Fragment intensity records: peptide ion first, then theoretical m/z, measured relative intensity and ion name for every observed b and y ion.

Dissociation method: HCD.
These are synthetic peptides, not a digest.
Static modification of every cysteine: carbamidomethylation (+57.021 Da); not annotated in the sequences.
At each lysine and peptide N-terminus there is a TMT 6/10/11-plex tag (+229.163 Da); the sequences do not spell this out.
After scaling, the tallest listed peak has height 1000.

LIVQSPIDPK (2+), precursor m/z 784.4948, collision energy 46
343.254 | 1000 (b1) / 376.276 | 270 (y1) / 456.338 | 570 (b2) / 473.328 | 980 (y2) / 555.407 | 220 (b3) / 588.355 | 20 (y3)
683.465 | 100 (b4) / 770.497 | 30 (b5)

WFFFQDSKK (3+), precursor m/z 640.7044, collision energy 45
367.270 | 30 (y2^2+) / 376.276 | 590 (y1) / 410.786 | 400 (y3^2+) / 416.250 | 1000 (b1) / 468.300 | 30 (y4^2+) / 532.329 | 60 (y5^2+)
563.318 | 710 (b2) / 605.863 | 70 (y6^2+) / 679.398 | 60 (y7^2+) / 710.386 | 410 (b3) / 733.534 | 50 (y2) / 752.932 | 50 (y8^2+)
820.566 | 180 (y3) / 857.455 | 130 (b4) / 935.593 | 90 (y4) / 985.513 | 60 (b5) / 1063.651 | 50 (y5) / 1100.540 | 160 (b6)
1187.572 | 20 (b7) / 1210.720 | 70 (y6) / 1357.788 | 20 (y7) / 1504.856 | 10 (y8)

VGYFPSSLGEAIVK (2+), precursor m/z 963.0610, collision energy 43
329.239 | 540 (b1) / 376.276 | 770 (y1) / 386.260 | 980 (b2) / 475.344 | 440 (y2) / 549.323 | 1000 (b3) / 588.428 | 160 (y3)
659.465 | 160 (y4) / 696.392 | 460 (b4) / 788.508 | 40 (y5) / 793.445 | 20 (b5) / 845.529 | 120 (y6) / 880.477 | 60 (b6)
958.613 | 40 (y7) / 967.509 | 90 (b7) / 1045.646 | 30 (y8) / 1080.593 | 30 (b8) / 1132.677 | 20 (y9) / 1137.614 | 50 (b9)
1229.730 | 80 (y10) / 1266.657 | 90 (b10) / 1337.694 | 60 (b11) / 1376.799 | 20 (y11) / 1450.778 | 10 (b12)

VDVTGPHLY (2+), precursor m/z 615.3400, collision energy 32
295.165 | 20 (y2) / 329.239 | 10 (b1) / 432.224 | 20 (y3) / 444.266 | 70 (b2) / 468.261 | 1000 (b7^2+) / 524.803 | 190 (b8^2+)
529.277 | 20 (y4) / 543.334 | 40 (b3) / 586.298 | 20 (y5) / 644.382 | 70 (b4) / 701.403 | 540 (b5) / 786.414 | 20 (y7)
798.456 | 90 (b6) / 935.515 | 70 (b7)

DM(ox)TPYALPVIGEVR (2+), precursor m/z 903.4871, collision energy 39
175.119 | 330 (y1) / 274.187 | 410 (y2) / 345.197 | 480 (b1) / 460.251 | 100 (y4) / 492.233 | 110 (b2) / 573.336 | 90 (y5)
593.280 | 120 (b3) / 672.404 | 30 (y6) / 769.457 | 390 (y7) / 853.396 | 50 (b5) / 882.541 | 130 (y8) / 924.433 | 130 (b6)
953.578 | 110 (y9) / 1037.517 | 130 (b7) / 1116.641 | 70 (y10) / 1213.694 | 1000 (y11) / 1233.639 | 30 (b9) / 1314.742 | 110 (y12)